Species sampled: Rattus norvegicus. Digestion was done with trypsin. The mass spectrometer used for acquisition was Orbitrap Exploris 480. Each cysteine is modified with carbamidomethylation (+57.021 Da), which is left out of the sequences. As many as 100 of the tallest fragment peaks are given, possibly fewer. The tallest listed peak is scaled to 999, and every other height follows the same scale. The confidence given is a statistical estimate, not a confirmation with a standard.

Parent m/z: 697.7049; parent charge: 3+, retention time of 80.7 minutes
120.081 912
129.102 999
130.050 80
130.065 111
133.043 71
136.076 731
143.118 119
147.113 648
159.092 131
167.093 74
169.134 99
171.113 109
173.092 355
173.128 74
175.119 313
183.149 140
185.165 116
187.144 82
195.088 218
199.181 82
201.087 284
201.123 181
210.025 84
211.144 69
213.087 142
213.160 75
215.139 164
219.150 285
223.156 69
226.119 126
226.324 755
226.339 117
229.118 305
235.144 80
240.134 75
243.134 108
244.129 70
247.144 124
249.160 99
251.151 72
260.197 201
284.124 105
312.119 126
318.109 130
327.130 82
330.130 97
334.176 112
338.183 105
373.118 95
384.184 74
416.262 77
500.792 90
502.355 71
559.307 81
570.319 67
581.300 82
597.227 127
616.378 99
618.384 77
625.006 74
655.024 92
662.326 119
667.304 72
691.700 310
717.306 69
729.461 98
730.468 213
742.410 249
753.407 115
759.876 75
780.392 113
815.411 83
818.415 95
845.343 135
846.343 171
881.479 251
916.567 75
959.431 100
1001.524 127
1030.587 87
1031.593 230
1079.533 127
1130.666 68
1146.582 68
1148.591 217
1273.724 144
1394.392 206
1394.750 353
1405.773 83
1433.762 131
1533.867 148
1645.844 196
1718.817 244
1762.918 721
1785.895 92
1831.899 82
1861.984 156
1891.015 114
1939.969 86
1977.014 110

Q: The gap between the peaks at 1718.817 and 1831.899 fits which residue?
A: The residue mass of leucine or isoleucine (L/I) is 113.084, which matches the gap of 113.082.

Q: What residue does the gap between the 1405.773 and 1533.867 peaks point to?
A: The difference is 128.094, which corresponds to lysine (K), residue mass 128.095.

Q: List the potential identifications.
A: EAELDKYLENRVEEIIK (prob. 99%)

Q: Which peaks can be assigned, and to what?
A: y1-18 = 129.10 | immonium Y = 136.08 | y1 = 147.11 | a2 = 173.09 | prec-18(3+) = 691.70 | b2 = 201.09 | y14(2+) = 881.48 | b14 = 1718.82 | y2 = 260.20 | y12 = 1533.87 | b3-18 = 312.12 | y15 = 1891.02 | b3 = 330.13 | y8(2+) = 500.79 | y11 = 1405.77 | y3(2+) = 187.14 | b15 = 1831.90
Probable second peptide in the scan: GHYTEGAELVDSVLDVVRK, 3+, precursor 696.36. Ions: b2 = 195.09 | y5 = 616.38 | y6 = 729.46 | b8 = 845.34 | y9 = 1030.59